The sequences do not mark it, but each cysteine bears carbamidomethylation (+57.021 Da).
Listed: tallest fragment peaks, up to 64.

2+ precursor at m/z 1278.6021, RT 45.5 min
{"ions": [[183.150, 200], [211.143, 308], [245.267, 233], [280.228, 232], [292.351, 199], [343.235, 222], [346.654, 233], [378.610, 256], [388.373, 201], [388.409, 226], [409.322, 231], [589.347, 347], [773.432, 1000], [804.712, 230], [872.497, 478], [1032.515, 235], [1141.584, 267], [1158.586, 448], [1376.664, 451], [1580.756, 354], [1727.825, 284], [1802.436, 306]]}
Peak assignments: {"y5": 589.347, "y7": 773.432, "y8": 872.497, "y11": 1158.586, "y13": 1376.664, "y15": 1580.756, "y16": 1727.825}
Best candidate: WSTPAANTFGFSMGNDVPSPAFVR - very likely
Calculated monoisotopic mass: 2555.1903 Da
Precursor mass error: -0.3 ppm
Intensity explained: 48%
Bonds covered: 7 of 23
Observed mass: 2555.190 Da
Residues the ladder does not order: W1-T8, G10-F11, S12-M13, G14-D16, P18-S19, P20-R24

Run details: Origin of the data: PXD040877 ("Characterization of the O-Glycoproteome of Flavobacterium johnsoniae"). Organism: Flavobacterium johnsoniae UW101. Sample details: strain: UW101; extract: SDS-PAGE gel bands, trypsin digest. The protein sample was treated with trypsin for digestion. Spectra from Orbitrap Fusion Lumos.